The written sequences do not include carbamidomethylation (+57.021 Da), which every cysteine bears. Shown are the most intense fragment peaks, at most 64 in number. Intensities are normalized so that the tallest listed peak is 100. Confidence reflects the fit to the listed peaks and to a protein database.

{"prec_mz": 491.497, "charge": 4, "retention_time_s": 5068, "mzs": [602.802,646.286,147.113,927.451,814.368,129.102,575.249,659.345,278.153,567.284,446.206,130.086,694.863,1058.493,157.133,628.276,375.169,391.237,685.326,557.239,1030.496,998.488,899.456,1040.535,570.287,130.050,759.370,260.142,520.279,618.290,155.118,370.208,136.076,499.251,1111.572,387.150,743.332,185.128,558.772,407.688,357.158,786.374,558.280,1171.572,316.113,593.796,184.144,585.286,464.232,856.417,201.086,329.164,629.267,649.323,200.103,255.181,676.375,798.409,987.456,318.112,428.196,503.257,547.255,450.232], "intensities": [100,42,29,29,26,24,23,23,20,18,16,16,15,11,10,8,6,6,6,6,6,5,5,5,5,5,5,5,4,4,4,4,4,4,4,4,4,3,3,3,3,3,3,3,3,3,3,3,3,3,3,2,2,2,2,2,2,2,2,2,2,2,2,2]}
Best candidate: KMDAEAIAQREAEELMK (99%)
Molecular formula: C81H139N23O29S2 | Theoretical neutral mass: 1961.9550 Da | Bond coverage: 13 of 16 | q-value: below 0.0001 | Organism: Trichoplusia ni | Residues whose order the peaks leave open: K1-M2, R10-A12
Matched peaks: 129.102 y_1-H2O, 130.086 y_1-NH3, 147.113 y_1, 157.133 internal AI-CO, 185.128 internal AI, 200.103 internal AQ, 201.086 internal AE, 260.142 b_2, 278.153 y_2, 316.113 internal DAE, 318.112 internal MDA, 357.158 b_3-H2O, 375.169 b_3, 387.150 internal DAEA, 391.237 y_3, 428.196 b_4-H2O, 446.206 b_4, 503.257 y_8++, 520.279 y_4, 547.255 a_5, 557.239 b_5-H2O, 558.280 y_9-H2O++, 558.772 y_9-NH3++, 567.284 y_9++, 575.249 b_5, 593.796 y_10-H2O++, 602.802 y_10++, 618.290 a_6, 628.276 b_6-H2O, 646.286 b_6, 649.323 y_5, 659.345 y_11++, 694.863 y_12++, 759.370 b_7

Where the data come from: Taxon: Trichoplusia ni. The sample: strain: High Five cells; material: purified recombinant human UBR4/KCMF1/CALM1 complex with copurified insect proteins; extract: HisTrap affinity and size-exclusion purification. The digest was prepared with trypsin. For these measurements the instrument was Orbitrap Exploris 480 and fragmentation was done by HCD.